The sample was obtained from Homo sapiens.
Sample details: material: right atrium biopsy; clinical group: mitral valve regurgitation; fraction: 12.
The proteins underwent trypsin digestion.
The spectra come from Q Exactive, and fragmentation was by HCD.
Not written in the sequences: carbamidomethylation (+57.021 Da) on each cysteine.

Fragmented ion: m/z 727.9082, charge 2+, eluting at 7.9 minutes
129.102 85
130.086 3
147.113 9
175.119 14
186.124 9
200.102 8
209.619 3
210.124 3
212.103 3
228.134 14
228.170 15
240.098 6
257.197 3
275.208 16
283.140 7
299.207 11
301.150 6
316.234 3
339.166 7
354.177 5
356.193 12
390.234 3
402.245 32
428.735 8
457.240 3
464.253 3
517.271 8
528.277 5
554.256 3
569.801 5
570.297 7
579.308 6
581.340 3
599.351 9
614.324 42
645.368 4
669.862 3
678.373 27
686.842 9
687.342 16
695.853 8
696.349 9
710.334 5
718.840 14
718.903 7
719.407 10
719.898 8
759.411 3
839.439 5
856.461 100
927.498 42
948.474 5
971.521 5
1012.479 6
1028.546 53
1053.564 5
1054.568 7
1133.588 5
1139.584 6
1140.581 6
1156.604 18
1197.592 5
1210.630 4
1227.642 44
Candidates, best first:
* VKAQTAPNKDVQR	secure, 99%
Modifications: none
Calculated mass: 1453.8001 Da
Precursor mass error: +1.2 ppm
Matched intensity: 66%
Bond coverage: 11 of 12
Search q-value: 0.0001
Protein match: Alanine--tRNA ligase, cytoplasmic (AARS1, P49588)
Location: 781-793
Organism: Homo sapiens
Peaks accounted for:
129.102 85 ?
130.086 3 ?
147.113 9 ?
175.119 14 y1
186.124 9 ?
200.102 8 internal-AQ
209.619 3 ?
210.124 3 ?
212.103 3 internal-PN
228.134 14 internal-VQ
228.170 15 b2
240.098 6 ?
257.197 3 ?
275.208 16 ?
283.140 7 internal-APN
299.207 11 b3
301.150 6 internal-AQT
316.234 3 ?
339.166 7 ?
354.177 5 ?
356.193 12 ?
390.234 3 ?
402.245 32 y3
428.735 8 y7²⁺
457.240 3 internal-NKDV
464.253 3 y8²⁺
517.271 8 y4
528.277 5 ?
554.256 3 ?
569.801 5 y10-H2O²⁺
570.297 7 y10-NH3²⁺
579.308 6 ?
581.340 3 b6-H2O
599.351 9 b6
614.324 42 y11²⁺
645.368 4 y5
669.862 3 y12-NH3²⁺
678.373 27 y12²⁺
686.842 9 ?
687.342 16 ?
695.853 8 ?
696.349 9 ?
710.334 5 ?
718.840 14 ?
718.903 7 precursor-H2O²⁺
719.407 10 precursor-H2O²⁺+i
719.898 8 ?
759.411 3 y6
839.439 5 y7-NH3
856.461 100 y7
927.498 42 y8
948.474 5 ?
971.521 5 ?
1012.479 6 ?
1028.546 53 y9
1053.564 5 b10
1054.568 7 b10+i
1133.588 5 ?
1139.584 6 y10-NH3
1140.581 6 y10-NH3+i
1156.604 18 y10
1197.592 5 ?
1210.630 4 ?
1227.642 44 y11